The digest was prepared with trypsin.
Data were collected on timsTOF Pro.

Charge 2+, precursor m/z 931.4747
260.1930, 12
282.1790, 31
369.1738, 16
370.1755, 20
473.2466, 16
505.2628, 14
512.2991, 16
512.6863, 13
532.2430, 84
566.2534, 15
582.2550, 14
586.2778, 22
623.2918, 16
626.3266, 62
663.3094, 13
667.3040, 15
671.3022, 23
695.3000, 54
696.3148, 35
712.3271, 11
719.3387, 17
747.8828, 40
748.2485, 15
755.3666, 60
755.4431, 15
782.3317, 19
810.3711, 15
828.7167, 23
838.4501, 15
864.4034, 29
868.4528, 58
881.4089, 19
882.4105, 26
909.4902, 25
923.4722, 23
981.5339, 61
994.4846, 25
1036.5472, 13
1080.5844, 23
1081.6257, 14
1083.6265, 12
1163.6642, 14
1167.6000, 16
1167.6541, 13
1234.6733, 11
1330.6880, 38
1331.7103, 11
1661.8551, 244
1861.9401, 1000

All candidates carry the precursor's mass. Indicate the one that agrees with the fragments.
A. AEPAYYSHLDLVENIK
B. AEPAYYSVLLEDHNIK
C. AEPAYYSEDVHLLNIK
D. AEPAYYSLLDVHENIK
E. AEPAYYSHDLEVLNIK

Result: B, AEPAYYSVLLEDHNIK. How many b and y ions match? 9 for A, 15 for B, 9 for C, 9 for D and 9 for E.

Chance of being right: 99%
Fragment annotation:
- 260.1930: y2
- 369.1738: b4
- 532.2430: b5
- 582.2550: int(PAYYS)
- 626.3266: y5
- 667.3040: a6
- 695.3000: b6
- 755.3666: y6
- 782.3317: b7
- 868.4528: y7
- 881.4089: b8
- 981.5339: y8
- 994.4846: b9
- 1080.5844: y9
- 1167.6541: y10
- 1330.6880: y11
- 1661.8551: y14
- 1861.9401: p